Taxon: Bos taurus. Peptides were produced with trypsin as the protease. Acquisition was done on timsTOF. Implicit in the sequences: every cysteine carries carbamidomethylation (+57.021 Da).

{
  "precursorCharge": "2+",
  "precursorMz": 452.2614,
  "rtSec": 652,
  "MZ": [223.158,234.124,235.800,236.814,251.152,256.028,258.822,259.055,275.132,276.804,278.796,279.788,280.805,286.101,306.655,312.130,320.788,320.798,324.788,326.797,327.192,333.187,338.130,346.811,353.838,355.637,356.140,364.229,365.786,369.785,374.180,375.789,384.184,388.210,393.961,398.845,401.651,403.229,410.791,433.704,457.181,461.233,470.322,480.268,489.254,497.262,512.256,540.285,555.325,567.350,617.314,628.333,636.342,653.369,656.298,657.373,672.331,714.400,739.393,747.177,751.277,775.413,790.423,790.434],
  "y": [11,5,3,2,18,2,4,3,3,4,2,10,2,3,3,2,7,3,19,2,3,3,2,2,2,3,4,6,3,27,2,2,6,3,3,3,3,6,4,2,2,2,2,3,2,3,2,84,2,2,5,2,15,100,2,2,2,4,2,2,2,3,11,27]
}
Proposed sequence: IHIHIDR, probability 95%
PTMs: none | Molecular formula: C40H66N14O10 | Intensity explained: 57% | Bond coverage: 4 of 6 | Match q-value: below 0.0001 | From protein: 1-acylglycerol-3-phosphate O-acyltransferase 5 (AGPAT5, A0A3S5ZPU2) | Residues: 259-265 | Measured neutral mass: 902.508 Da | Order not shown by the fragments: I5-R7
Fragment matches:
223.158,a2
251.152,b2
327.192,y5++
364.229,b3
388.210,internal-HIH
403.229,y3
540.285,y4
636.342,y5-NH3
653.369,y5
790.434,y6